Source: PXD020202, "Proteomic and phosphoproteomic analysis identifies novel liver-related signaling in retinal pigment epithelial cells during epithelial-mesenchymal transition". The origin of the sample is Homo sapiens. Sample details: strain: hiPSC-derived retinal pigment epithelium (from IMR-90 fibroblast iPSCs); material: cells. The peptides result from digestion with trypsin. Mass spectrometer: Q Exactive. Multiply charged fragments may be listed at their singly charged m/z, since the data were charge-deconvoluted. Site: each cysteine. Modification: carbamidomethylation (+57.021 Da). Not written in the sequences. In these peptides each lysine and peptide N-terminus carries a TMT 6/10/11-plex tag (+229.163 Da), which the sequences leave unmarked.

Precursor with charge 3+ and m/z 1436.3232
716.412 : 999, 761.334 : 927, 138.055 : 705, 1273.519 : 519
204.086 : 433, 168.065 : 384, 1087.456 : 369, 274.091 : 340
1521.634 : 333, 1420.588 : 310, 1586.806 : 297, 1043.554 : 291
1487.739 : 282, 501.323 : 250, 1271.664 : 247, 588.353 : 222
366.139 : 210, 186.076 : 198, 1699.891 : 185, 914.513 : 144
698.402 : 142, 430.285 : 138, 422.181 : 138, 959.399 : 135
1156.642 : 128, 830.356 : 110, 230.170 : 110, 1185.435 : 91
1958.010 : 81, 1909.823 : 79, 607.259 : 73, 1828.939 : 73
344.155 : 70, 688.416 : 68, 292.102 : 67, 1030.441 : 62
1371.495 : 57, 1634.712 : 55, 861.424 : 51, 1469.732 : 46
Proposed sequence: SLASQPTELN(deam)SEVLEQSQQSTSLTFGEGAES(ph)PGGQSCR
Match probability: 90%
Modifications: deamidation on N10 and phosphorylation on S31 | Elemental formula: C171[13C]4H282N48[15N]O73PS | Calculated mass: 4305.9423 Da | Share of listed intensity explained: 74% | Species: Homo sapiens | Residues whose order the peaks leave open: S1-L2, P6-T7, S11-E12, Q16-F25, G26-E27, G28-S31, P32-G33, G34-Q35, S36-R38
Fragment annotation:
230.170: whole tag
344.155: int QSQ
422.181: y3
430.285: b2
501.323: b3
588.353: b4
607.259: y5
688.416: a5
698.402: b5-H2O
716.412: b5
761.334: y7
830.356: y8-H3PO4
914.513: b7
959.399: y9-H3PO4
1030.441: y10-H3PO4
1043.554: b8
1087.456: y11-H3PO4
1156.642: b9
1185.435: y11
1271.664: b10
1273.519: y13-H3PO4
1371.495: y13
1420.588: y14-H3PO4
1469.732: b12-H2O
1487.739: b12
1521.634: y15-H3PO4
1586.806: b13
1634.712: y16-H3PO4
1699.891: b14
1828.939: b15
1909.823: y19-H3PO4